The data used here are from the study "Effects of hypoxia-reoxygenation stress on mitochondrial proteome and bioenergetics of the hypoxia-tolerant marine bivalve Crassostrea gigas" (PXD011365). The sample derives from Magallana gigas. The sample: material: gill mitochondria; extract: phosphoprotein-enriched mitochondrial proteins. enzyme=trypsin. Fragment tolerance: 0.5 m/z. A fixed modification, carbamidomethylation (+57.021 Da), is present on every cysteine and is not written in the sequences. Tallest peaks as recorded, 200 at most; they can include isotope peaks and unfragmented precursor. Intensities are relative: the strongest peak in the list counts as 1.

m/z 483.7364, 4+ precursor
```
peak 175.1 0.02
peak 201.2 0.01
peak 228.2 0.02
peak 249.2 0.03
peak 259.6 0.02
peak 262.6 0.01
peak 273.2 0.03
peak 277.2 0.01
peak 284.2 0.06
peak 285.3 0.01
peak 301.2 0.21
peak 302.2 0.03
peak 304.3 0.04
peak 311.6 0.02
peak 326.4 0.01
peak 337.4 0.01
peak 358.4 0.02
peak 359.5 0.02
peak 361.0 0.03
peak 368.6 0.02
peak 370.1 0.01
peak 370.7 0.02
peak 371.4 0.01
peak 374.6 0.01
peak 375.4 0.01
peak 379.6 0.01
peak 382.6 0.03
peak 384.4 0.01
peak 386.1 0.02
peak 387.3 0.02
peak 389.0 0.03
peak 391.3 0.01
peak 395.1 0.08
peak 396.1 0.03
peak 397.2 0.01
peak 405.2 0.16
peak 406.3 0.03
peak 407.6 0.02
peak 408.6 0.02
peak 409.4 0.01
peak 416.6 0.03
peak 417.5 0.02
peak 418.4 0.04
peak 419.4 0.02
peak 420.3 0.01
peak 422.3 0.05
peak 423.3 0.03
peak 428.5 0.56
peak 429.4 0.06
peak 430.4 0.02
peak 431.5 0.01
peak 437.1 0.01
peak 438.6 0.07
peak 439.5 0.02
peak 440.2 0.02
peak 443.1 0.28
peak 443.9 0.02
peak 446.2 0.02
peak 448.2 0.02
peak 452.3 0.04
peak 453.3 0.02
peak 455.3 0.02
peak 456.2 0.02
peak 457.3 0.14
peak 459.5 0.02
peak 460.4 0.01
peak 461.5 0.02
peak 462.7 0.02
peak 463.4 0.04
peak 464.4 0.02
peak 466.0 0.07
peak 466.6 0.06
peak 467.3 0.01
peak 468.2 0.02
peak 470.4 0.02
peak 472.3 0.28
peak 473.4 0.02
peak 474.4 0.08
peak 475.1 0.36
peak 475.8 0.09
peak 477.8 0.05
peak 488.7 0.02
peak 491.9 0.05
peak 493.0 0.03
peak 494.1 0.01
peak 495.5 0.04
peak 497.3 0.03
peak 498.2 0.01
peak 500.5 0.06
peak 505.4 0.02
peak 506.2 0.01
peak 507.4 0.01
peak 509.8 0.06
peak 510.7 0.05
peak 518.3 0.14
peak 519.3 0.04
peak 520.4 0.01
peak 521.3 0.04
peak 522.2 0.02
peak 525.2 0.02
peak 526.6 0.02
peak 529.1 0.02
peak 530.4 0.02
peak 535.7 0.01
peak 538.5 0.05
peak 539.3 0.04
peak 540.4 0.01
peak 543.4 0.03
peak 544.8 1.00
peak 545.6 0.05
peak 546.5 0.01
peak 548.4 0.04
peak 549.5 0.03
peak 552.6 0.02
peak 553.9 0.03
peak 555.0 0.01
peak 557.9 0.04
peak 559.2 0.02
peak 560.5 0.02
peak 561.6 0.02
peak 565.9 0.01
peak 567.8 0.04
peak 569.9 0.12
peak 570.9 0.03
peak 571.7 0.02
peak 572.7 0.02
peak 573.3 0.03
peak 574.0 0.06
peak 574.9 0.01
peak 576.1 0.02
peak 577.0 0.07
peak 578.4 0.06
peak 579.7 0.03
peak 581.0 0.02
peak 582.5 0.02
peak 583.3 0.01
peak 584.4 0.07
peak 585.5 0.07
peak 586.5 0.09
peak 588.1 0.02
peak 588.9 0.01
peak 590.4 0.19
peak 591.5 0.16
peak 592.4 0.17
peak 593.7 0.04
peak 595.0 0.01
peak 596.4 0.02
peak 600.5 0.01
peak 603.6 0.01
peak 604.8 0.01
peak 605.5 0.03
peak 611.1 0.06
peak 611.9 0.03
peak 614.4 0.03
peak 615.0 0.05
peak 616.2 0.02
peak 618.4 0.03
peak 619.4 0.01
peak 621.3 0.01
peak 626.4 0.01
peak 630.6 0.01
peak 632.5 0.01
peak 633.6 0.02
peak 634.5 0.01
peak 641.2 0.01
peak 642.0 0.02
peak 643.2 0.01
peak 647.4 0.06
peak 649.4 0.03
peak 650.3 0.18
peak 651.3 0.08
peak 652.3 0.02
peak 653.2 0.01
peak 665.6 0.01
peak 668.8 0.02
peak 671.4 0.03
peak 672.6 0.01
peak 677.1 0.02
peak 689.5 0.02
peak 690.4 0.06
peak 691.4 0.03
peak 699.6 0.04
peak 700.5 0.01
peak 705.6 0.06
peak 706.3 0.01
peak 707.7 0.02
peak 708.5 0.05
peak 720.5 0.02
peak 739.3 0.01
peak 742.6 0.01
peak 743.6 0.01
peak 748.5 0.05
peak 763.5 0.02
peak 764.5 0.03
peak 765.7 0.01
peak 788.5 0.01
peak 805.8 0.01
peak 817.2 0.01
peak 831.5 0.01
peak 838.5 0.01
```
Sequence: YHFSDLQKHEELTER, probability 99%
Formula: C85H126N24O28
Precursor mass error: -0.4 ppm
Bonds covered: 7 of 14
Measured neutral mass: 1930.916 Da
Fragment ions: b2 (301.2), y3 (405.2), y3 isotope (406.3), y10^3 (428.5), y7^2 (457.3), b11^3 (472.3), y4 (518.3), y4 isotope (519.3), y13^3 (544.8), b9-18^2 (569.9), y14^3 (590.4), y5 (647.4), b5 (650.3), b5 isotope (651.3)